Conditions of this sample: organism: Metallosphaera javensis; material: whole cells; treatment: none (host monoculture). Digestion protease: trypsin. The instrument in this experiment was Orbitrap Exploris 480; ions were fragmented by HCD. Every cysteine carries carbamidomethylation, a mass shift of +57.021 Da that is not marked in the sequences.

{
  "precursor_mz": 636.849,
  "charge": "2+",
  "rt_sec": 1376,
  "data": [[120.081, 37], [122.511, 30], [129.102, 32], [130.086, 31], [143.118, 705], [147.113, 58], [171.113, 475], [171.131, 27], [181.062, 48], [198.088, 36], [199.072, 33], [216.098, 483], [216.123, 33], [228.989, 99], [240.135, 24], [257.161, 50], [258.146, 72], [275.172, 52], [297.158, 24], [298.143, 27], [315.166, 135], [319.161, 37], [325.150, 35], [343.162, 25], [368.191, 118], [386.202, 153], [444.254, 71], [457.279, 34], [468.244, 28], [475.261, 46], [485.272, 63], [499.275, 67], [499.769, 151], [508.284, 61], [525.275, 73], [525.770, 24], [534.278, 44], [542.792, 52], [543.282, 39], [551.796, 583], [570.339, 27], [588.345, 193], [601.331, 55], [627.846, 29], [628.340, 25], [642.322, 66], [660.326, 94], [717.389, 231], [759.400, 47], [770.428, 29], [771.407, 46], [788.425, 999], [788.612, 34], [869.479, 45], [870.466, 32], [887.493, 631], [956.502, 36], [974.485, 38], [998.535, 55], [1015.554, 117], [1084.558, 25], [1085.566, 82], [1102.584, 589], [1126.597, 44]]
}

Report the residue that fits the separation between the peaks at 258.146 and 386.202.
It works out to 128.056, which fits glutamine (Q) (residue mass 128.059).

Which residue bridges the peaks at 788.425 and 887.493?
That is a gap of 99.068, so it matches valine (V) (residue mass 99.068).

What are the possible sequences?
AVSQVAELRGDK
P(correct): 99%
Other possibilities: nothing close

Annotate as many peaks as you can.
y7 (788.425), a2 (143.118), y8 (887.493), y10 (1102.584), y10++ (551.796), int. SQ (216.098), b2 (171.113), y6 (717.389), y5 (588.345), b4 (386.202), y9-NH3++ (499.769), int. VSQ (315.166), b4-H2O (368.191), y9 (1015.554), y10-NH3 (1085.566), b3 (258.146), y8++ (444.254), y9-H2O++ (499.275), b5 (485.272), y9++ (508.284), y1 (147.113), y11++ (601.331), y9-NH3 (998.535), y10-H2O++ (542.792), y4 (475.261), y7-NH3 (771.407), y8-H2O (869.479), y10-NH3++ (543.282), y3 (319.161), int. SQ-H2O (198.088), a5 (457.279), y8-NH3 (870.466), y1-H2O (129.102), y1-NH3 (130.086), parent-H2O++ (627.846), b5-NH3 (468.244), y5-H2O (570.339), parent-NH3++ (628.340), b3-H2O (240.135), int. VSQ-H2O (297.158)

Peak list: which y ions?
y1, y3, y4, y5, y6, y7, y8, y9, y10 and y11.

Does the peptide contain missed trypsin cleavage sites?
The sequence shows 1: after R9.

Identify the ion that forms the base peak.
mz=788.425; ion=y7; description=the last 7 residues (AELRGDK), charge 1+

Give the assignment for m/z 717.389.
m/z 717.389, ion y6, the last 6 residues (ELRGDK), charge 1+.